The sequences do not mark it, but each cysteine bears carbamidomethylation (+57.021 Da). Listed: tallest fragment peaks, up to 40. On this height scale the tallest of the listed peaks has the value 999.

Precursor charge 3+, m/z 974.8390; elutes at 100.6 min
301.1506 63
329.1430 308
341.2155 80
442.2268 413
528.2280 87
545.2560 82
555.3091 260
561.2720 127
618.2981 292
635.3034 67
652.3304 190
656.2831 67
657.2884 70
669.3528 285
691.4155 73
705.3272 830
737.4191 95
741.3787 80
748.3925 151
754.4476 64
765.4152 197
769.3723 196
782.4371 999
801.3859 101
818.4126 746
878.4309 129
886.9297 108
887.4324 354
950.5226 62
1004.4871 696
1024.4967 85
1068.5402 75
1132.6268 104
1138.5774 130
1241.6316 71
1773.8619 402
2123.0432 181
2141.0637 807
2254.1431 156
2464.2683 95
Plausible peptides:
- DNVLINLPASIPDSLDQLWLSGNNWK - 90%
Formula: C132H204N34O41 | Theoretical neutral mass: 2921.4923 Da | Precursor neutral mass: 2921.495 Da | Order not shown by the fragments: D1-V3, P8-A9, S10-I11, P12-L18, N23-K26
Interpreted peaks:
m/z 301.1506: a3
m/z 329.1430: b3
m/z 341.2155: internal LIN
m/z 442.2268: b4
m/z 528.2280: internal PDSLD
m/z 555.3091: b5
m/z 561.2720: y4
m/z 618.2981: y5
m/z 652.3304: b6-NH3
m/z 656.2831: internal PDSLDQ
m/z 669.3528: b6
m/z 705.3272: y6
m/z 765.4152: b7-NH3
m/z 782.4371: b7
m/z 801.3859: y7-NH3
m/z 818.4126: y7
m/z 886.9297: y15^2
m/z 950.5226: b9
m/z 1004.4871: y8
m/z 1132.6268: b11-H2O
m/z 2123.0432: y19-H2O
m/z 2141.0637: y19
m/z 2254.1431: y20

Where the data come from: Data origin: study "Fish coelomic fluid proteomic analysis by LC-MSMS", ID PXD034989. Proteolytic enzyme: trypsin. MS/MS acquired on timsTOF Pro.